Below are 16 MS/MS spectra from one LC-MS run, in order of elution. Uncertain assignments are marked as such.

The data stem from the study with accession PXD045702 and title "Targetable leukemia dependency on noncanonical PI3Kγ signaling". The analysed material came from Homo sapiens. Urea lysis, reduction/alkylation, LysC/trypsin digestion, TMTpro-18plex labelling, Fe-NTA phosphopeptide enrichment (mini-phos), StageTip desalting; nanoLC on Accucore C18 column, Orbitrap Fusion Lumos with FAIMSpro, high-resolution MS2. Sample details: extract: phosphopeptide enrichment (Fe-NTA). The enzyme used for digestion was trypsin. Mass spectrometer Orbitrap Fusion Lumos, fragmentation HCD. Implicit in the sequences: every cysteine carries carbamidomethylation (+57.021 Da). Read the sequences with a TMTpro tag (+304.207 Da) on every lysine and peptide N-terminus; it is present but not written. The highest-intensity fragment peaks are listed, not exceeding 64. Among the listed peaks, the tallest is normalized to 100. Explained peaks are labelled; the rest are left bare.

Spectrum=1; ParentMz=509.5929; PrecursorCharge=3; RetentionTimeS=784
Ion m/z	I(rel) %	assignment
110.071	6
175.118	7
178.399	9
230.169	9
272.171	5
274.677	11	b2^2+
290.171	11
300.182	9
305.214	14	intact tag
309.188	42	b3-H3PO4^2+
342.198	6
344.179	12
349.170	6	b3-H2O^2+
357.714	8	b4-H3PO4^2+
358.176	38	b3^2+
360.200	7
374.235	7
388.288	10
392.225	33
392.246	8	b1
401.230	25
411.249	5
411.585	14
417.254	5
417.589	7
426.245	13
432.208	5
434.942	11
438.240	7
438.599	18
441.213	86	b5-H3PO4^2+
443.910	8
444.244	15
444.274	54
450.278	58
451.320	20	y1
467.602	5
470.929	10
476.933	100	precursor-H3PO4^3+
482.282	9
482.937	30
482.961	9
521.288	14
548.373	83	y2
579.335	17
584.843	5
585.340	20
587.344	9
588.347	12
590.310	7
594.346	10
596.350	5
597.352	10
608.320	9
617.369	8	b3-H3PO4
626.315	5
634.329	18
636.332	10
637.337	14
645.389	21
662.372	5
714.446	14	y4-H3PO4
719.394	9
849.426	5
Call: SRS(+79.97)PS(+79.97)PK
P(correct): 99%
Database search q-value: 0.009
Observed mass: 1525.757 Da

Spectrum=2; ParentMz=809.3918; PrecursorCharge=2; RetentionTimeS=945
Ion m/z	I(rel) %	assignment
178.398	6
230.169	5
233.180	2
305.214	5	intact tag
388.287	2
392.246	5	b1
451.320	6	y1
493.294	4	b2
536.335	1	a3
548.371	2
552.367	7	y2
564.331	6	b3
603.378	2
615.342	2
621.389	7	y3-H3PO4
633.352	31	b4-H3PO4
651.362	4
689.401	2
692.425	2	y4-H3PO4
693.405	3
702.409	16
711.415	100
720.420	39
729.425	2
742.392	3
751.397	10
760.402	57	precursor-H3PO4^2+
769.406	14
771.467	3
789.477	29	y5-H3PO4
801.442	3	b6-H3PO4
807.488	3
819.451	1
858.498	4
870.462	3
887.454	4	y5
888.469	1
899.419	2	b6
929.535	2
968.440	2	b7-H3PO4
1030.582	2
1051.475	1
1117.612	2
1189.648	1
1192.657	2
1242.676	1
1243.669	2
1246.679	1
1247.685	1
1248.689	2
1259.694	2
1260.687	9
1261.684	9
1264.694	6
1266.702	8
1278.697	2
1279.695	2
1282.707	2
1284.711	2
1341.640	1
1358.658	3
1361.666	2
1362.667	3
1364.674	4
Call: STAS(+79.97)PAS(+79.97)TK
P(correct): 98%
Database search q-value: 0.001
From protein: MYND-type zinc finger-containing chromatin reader ZMYND8 (ZMYND8, Q9ULU4)
Location: 472-480
Observed mass: 1616.769 Da

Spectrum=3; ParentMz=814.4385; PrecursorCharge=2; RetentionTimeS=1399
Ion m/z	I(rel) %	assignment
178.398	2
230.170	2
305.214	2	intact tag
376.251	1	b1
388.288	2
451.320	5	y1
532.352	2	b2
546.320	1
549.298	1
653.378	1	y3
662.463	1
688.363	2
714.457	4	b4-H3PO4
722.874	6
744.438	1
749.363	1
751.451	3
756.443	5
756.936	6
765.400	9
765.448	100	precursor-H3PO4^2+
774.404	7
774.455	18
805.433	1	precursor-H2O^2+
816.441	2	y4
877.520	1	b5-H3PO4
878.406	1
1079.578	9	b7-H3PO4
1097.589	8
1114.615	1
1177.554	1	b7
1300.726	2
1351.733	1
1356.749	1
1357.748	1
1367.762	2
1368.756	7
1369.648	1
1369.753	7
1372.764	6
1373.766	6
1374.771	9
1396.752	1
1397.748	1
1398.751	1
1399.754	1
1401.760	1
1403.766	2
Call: ARLS(+79.97)YSDK
P(correct): 99%
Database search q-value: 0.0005
From protein: Protein kinase C delta type (PRKCD, Q05655)
Location: 642-649
Observed mass: 1626.862 Da

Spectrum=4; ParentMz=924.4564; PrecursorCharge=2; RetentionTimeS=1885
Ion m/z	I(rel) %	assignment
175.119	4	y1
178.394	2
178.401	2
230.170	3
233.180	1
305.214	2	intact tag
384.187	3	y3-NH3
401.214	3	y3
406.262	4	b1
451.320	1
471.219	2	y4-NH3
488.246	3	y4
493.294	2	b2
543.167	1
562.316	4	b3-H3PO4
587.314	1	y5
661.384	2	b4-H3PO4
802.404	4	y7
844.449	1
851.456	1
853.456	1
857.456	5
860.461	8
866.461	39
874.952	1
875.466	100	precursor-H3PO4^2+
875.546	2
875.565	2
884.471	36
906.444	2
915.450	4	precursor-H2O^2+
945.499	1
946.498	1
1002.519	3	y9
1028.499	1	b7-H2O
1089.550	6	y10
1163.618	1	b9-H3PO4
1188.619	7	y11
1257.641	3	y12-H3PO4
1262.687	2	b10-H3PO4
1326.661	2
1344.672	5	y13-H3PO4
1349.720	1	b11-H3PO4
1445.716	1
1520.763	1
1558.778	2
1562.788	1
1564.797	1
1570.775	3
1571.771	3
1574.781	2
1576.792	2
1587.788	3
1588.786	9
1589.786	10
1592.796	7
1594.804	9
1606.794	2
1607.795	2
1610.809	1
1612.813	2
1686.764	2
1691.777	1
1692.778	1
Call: TSS(+79.97)VSSISQVSPER
P(correct): 98%
From protein: Phosphatidylinositol 4-kinase alpha (PI4KA, P42356)
Location: 255-268
Observed mass: 1846.898 Da

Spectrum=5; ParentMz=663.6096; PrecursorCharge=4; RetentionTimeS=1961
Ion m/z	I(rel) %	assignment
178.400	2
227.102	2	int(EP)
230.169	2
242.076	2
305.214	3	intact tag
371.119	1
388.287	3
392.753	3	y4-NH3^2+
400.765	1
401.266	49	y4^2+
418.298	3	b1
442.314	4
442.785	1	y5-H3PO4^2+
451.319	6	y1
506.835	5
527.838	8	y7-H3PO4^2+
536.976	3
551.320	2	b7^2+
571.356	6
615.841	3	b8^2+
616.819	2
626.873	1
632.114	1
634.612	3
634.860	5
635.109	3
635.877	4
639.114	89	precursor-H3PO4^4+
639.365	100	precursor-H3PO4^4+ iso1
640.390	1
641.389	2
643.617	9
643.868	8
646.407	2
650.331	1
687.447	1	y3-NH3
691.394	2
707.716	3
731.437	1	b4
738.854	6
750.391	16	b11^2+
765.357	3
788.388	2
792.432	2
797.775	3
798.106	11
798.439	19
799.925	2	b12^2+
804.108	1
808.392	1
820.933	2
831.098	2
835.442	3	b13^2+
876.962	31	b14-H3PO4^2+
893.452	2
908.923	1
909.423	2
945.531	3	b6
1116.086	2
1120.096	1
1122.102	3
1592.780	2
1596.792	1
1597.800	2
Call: IGQQVDREPGDVAT(+79.97)PPRK
P(correct): 99%
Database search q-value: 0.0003
From protein: Origin recognition complex subunit 6 (ORC6, Q9Y5N6)
Location: 182-199
Observed mass: 2650.409 Da

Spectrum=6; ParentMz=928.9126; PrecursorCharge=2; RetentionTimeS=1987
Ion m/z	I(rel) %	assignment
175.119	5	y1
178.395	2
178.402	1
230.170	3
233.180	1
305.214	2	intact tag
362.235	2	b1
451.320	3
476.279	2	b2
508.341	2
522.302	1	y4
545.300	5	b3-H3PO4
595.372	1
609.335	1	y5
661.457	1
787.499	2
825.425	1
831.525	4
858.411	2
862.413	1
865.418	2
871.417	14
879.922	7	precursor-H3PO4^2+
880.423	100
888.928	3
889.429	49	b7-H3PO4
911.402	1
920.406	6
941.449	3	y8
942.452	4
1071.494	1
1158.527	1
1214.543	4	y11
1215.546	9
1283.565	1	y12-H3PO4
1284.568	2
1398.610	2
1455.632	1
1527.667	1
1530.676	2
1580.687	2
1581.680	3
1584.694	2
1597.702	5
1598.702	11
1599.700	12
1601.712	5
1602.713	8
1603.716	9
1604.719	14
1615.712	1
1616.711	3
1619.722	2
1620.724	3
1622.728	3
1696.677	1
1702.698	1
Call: GNS(+79.97)GSEACTSSFLR
P(correct): 98%
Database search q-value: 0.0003
From protein: Zinc finger protein 106 (ZNF106, Q9H2Y7)
Location: 1300-1313
Observed mass: 1855.811 Da

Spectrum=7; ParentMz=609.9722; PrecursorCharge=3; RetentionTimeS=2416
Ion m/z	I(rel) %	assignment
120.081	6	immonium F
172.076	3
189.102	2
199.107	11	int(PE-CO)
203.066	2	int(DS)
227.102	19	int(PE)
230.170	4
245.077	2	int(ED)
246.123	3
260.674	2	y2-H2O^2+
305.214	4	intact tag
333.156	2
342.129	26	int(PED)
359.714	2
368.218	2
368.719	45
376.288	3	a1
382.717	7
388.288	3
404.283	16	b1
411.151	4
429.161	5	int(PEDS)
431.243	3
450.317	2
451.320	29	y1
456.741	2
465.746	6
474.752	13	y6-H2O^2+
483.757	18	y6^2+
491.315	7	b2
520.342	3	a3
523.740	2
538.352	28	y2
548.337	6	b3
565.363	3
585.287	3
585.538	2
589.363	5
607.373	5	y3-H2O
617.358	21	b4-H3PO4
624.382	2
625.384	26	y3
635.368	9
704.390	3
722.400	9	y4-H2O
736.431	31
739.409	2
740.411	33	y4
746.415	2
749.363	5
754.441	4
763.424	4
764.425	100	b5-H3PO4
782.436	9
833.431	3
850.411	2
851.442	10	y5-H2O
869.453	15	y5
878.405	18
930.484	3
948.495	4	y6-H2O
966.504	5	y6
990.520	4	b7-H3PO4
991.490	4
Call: VSGS(+79.97)FPEDSSK
P(correct): 99%
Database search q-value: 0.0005
From protein: Syntaxin-7 (STX7, O15400)
Location: 128-138
Observed mass: 1826.895 Da

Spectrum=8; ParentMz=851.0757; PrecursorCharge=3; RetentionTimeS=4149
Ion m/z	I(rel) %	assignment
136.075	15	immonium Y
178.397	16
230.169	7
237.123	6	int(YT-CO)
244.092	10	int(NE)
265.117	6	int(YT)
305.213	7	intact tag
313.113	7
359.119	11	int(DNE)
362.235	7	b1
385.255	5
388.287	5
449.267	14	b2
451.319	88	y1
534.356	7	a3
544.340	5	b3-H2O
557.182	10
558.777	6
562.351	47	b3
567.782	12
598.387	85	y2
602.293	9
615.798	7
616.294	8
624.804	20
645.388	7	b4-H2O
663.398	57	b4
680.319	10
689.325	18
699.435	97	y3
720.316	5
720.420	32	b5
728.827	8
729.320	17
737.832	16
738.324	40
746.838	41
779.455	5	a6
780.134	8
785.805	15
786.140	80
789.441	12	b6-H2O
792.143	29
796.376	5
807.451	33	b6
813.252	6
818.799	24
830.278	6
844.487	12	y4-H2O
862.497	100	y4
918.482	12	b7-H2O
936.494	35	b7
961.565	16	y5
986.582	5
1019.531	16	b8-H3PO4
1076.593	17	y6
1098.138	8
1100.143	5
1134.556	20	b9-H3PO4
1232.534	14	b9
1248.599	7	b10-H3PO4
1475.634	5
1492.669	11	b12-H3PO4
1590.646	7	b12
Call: GSLTGSET(+79.97)DNEDVYTFK
P(correct): 99%
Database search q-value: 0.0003
From protein: GRB2-associated-binding protein 2 (GAB2, Q9UQC2)
Location: 280-296
Observed mass: 2550.205 Da

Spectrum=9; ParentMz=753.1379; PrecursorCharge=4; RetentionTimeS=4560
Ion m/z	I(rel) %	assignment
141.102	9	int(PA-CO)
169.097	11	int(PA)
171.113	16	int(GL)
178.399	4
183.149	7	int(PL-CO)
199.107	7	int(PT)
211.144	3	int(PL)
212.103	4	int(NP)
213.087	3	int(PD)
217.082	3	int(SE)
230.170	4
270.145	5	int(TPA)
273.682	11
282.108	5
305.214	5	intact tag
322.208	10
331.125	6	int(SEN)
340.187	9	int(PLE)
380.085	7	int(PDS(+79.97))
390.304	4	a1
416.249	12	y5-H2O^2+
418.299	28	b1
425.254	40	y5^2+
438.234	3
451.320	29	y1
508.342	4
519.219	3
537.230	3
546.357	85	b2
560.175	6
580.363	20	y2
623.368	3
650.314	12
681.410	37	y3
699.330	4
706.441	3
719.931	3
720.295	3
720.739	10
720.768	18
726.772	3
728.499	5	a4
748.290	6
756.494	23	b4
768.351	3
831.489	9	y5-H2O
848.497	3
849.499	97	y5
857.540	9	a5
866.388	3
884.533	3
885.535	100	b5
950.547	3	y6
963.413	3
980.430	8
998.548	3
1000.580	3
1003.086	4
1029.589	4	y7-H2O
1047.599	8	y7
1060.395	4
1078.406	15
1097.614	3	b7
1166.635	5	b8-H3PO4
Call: IQPLEPDS(+79.97)PTGLSENPTPATEK
P(correct): 90%
Next best: IQPLEPDSPTGLS(+79.97)ENPTPATEK - 5%
Positional isomers that this scan does not fully resolve.
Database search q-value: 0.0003
From protein: Zinc finger and BTB domain-containing protein 21 (ZBTB21, Q9ULJ3)
Location: 996-1017
Observed mass: 3008.522 Da

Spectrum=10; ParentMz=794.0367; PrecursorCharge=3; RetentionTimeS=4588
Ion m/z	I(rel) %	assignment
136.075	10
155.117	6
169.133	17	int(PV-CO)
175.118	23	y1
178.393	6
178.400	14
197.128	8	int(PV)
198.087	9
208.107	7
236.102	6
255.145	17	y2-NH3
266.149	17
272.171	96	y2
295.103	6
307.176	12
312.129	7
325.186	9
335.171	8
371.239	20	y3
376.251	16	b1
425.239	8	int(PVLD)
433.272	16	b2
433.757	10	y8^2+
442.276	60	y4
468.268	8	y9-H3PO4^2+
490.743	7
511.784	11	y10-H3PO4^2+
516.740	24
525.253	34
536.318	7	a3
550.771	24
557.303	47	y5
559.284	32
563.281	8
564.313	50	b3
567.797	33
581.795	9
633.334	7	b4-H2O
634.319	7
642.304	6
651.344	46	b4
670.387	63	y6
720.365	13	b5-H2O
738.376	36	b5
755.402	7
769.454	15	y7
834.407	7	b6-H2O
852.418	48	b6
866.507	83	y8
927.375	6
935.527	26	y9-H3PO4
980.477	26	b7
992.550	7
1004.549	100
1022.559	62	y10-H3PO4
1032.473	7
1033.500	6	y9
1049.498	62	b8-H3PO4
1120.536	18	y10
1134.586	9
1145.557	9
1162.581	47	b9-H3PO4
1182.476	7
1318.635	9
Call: AGMSSNQS(+79.97)ISS(+79.97)PVLDAVPR
P(correct): 99%
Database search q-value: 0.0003
From protein: Serine/arginine repetitive matrix protein 2 (SRRM2, Q9UQ35)
Location: 1394-1412
Observed mass: 2379.088 Da

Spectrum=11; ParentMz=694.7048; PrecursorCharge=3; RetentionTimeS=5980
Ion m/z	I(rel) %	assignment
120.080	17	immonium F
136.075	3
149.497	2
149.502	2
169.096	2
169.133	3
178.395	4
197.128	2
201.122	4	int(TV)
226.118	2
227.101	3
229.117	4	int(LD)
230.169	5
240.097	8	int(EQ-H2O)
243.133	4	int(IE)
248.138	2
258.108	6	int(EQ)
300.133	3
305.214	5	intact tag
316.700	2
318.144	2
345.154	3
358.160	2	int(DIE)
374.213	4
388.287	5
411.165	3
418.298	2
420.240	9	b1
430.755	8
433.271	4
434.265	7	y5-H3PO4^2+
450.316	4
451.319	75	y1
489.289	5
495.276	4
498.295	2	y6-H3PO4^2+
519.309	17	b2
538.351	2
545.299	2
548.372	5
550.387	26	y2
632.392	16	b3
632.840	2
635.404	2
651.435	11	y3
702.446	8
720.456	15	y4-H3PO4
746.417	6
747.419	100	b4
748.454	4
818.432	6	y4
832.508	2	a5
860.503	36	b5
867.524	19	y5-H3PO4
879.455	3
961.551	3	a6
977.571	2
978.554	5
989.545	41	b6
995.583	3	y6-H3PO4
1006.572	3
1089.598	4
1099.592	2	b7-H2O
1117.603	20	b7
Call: DVLDIEQFS(+79.97)TVK
P(correct): 98%
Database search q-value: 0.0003
Observed mass: 2081.093 Da

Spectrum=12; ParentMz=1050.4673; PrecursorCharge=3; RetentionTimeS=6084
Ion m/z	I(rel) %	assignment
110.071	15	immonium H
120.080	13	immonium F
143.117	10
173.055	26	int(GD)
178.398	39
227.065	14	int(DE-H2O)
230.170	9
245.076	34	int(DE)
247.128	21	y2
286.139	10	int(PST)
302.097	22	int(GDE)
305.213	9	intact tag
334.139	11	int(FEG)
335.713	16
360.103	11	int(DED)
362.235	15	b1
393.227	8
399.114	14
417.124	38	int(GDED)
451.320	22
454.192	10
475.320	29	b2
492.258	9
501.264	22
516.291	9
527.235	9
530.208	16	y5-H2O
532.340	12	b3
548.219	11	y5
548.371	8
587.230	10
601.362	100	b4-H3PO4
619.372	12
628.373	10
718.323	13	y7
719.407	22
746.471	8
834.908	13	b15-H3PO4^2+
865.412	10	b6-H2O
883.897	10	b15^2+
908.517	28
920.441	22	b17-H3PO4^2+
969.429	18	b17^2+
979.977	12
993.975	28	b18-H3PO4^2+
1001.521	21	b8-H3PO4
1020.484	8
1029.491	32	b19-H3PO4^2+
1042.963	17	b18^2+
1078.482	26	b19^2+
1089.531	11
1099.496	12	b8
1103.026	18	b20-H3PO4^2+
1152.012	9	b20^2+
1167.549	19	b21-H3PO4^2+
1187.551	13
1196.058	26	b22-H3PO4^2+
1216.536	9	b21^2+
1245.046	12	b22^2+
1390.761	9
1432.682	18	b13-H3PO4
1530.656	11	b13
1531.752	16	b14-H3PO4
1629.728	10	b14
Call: GIGS(+79.97)PSTDASASDVHGNFAFEGIGDEDL
P(correct): 65%
Next best: GIGSPS(+79.97)TDASASDVHGNFAFEGIGDEDL - 30%
Positional isomers that this scan does not fully resolve.
From protein: Sorting nexin-17 (SNX17, Q15036)
Location: 443-470
Observed mass: 3148.380 Da

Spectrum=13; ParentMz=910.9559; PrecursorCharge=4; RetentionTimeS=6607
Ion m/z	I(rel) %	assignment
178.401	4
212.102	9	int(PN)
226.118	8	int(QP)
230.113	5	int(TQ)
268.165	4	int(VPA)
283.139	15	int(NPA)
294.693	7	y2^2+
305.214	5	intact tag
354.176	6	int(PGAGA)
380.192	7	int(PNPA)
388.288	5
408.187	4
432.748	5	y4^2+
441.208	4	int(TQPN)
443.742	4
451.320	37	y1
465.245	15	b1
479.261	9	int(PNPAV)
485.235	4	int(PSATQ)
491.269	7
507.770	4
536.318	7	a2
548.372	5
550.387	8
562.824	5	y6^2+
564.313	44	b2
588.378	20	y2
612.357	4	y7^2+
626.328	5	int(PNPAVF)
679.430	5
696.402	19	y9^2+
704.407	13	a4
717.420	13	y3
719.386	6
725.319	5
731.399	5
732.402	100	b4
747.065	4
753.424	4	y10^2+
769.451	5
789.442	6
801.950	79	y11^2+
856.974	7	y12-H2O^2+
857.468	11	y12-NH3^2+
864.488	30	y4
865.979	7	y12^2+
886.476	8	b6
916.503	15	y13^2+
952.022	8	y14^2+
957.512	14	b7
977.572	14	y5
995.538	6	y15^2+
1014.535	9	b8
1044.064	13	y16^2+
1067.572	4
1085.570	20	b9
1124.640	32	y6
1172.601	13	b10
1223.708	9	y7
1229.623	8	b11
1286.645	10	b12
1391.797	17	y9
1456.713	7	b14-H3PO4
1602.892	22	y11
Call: CVPAPGAGASGGTS(+79.97)PSATQPNPAVFIFEHK
P(correct): 90%
Next best: CVPAPGAGASGGT(+79.97)SPSATQPNPAVFIFEHK - 5%
Positional isomers that this scan does not fully resolve.
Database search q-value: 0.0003
From protein: TBC1 domain family member 4 (TBC1D4, O60343)
Location: 93-122
Observed mass: 3639.794 Da

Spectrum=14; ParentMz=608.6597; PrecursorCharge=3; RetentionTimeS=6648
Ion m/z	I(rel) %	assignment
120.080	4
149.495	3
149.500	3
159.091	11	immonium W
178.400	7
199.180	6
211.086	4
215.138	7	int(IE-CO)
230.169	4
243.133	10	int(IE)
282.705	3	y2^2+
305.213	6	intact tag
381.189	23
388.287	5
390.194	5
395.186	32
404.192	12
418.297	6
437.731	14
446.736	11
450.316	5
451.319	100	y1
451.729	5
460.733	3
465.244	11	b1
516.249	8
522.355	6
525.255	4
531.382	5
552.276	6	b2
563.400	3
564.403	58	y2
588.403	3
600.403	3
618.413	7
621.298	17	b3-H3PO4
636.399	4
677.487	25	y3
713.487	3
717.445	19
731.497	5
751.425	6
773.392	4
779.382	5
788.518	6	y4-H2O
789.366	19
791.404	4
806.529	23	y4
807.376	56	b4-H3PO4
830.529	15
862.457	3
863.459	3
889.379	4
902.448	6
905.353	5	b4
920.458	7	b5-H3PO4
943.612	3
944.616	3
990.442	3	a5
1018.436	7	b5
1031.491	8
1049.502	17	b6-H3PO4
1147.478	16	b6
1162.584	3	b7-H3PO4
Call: CSS(+79.97)WIELIK
P(correct): 98%
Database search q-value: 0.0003
Observed mass: 1822.957 Da

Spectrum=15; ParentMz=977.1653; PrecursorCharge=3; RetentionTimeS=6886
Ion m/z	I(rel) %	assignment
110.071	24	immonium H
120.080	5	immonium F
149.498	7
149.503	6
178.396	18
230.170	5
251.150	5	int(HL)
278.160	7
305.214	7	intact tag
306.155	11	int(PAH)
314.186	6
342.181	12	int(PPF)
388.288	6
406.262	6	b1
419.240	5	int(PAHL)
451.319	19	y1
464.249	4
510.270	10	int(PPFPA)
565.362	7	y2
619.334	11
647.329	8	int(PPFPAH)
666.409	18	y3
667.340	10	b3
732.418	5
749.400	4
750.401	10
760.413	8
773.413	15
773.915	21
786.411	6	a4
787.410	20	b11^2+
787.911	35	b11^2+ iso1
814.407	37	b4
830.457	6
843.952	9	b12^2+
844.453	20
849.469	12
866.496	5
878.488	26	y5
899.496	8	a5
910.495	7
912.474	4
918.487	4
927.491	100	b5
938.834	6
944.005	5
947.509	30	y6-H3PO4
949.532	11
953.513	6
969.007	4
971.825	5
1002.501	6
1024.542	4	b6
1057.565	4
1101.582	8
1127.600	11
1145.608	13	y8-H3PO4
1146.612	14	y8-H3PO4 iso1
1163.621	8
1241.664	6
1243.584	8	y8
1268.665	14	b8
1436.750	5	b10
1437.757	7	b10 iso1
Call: TCTFLPPFPAHLPTS(+79.97)PDTNK
P(correct): 98%
From protein: DNA repair protein REV1 (REV1, Q9UBZ9)
Location: 887-906
Observed mass: 2928.474 Da

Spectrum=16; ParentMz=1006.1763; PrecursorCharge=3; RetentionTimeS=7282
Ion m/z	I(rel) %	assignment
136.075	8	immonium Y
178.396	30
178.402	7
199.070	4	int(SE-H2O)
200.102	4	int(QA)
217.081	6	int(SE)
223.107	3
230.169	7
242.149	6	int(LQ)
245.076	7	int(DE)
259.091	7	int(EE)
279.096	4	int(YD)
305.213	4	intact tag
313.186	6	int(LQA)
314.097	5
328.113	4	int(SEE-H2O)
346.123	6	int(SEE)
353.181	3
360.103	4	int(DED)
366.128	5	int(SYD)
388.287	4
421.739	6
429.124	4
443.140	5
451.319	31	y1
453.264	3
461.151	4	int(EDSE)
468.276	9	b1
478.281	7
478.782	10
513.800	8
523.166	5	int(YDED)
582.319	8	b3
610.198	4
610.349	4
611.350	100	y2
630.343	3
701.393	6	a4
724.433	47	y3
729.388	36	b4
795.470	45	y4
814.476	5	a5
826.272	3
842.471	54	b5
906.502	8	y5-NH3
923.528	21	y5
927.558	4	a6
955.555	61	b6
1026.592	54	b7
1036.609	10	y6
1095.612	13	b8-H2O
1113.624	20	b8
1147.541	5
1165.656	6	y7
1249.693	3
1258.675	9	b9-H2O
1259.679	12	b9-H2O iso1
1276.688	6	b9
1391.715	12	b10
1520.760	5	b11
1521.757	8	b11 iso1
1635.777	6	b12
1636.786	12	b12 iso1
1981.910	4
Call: YGGFLLASYDEDSEELQAICK
P(correct): 99%
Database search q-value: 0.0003
From protein: DNA ligase 1 (LIG1, P18858)
Location: 775-795
Observed mass: 3015.507 Da